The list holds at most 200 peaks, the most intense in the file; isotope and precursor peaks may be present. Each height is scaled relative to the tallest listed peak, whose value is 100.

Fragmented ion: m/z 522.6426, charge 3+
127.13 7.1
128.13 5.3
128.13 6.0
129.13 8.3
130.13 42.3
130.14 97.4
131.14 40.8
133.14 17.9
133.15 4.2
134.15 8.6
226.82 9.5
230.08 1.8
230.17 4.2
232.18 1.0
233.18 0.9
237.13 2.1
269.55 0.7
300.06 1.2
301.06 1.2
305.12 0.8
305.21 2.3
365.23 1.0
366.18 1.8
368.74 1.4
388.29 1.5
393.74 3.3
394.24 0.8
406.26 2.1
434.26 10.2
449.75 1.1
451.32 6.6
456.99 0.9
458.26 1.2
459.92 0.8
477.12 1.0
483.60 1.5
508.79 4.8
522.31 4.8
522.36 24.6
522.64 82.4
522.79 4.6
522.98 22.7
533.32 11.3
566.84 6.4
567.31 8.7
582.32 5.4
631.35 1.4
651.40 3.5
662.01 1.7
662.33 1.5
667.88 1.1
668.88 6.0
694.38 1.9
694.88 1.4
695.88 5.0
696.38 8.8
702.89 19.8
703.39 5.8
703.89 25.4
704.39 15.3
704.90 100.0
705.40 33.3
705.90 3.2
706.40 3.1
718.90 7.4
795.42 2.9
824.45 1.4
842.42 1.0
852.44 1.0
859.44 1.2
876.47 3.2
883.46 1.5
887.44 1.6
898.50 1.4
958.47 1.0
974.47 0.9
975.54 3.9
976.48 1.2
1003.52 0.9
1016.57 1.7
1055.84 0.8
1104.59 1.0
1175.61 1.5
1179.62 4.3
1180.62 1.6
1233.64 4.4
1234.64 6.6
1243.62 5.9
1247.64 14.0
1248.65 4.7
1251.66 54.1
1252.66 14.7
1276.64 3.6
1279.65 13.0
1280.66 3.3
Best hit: [+304.2071]-EVPREEAK[+304.2071]
Est. probability: 90%
Elemental formula: C56[13C]14H118N14[15N]4O21 | Backbone bonds with an ion: 5 of 7 | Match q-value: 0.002 | From protein: Uncharacterized protein (Bd2035, Q6MLH5) | Location: 53-60
Annotated peaks: 451.32 is y1+, 651.40 is y3+, 566.84 is y7++, 434.26 is b1+, 533.32 is b2+, 393.74 is b4++, 458.26 is b5++, 1016.57 is y6-NH3+, 508.79 is y6-NH3++, 898.50 is b5-NH3+, 449.75 is b5-NH3++, 406.26 is a1+, 522.64 is parent+++, 305.21 is whole tag, 127.13 is reporter ion, 128.13 is reporter ion, 128.13 is reporter ion, 129.13 is reporter ion, 130.13 is reporter ion, 130.14 is reporter ion, 131.14 is reporter ion, 133.14 is reporter ion, 133.15 is reporter ion, 134.15 is reporter ion, 522.98 is parent+++ iso1

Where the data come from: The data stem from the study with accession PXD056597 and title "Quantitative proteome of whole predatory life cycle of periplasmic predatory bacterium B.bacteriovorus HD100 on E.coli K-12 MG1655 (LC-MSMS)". The sample originates from Bdellovibrio bacteriovorus HD100. The sample: strain: HD100 and K-12 MG1655; material: cell pellet; genotype: wild type; medium: Ca/HEPES buffer. The digest was prepared with trypsin. Which instrument? Orbitrap Fusion Lumos.